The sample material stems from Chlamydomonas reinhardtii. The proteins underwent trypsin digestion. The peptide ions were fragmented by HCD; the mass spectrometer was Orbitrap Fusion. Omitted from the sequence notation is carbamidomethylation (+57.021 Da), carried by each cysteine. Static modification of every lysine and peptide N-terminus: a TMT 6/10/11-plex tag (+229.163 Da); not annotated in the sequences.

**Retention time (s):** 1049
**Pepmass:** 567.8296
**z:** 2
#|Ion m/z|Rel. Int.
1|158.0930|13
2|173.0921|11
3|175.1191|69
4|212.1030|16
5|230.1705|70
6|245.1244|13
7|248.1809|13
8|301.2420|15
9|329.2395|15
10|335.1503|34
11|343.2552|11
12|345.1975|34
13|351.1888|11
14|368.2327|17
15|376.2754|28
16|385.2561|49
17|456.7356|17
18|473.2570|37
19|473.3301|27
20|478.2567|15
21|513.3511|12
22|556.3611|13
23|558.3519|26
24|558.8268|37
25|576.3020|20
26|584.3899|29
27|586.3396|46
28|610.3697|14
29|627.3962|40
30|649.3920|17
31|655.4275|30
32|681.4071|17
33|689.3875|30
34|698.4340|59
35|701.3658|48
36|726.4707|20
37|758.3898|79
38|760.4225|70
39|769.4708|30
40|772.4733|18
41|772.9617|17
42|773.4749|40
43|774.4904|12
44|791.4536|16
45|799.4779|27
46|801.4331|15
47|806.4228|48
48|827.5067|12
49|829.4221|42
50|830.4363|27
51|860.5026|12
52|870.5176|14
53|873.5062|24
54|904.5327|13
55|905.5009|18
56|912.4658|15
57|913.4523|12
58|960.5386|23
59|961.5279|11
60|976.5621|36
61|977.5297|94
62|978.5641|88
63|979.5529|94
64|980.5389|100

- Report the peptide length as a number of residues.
  Peptide length = 8 residues.

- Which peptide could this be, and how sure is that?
  VSCLALSR
Assignment confidence: near certain

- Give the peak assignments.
  y1 175.1191, y7 806.4228, b1 329.2395, b3 576.3020, b4 689.3875, b5 760.4225, b6 873.5062, b7 960.5386, y1-NH3 158.0930, y2-NH3 245.1244, y6-H2O²⁺ 351.1888, a1 301.2420, precursor-H2O²⁺ 558.8268, cleaved tag 230.1705

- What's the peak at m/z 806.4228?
  m/z 806.4228 = y7; the last 7 residues (SCLALSR), charge 1+.

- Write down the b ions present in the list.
  b1, b3, b4, b5, b6 and b7.

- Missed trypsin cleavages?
  Missed cleavages: none.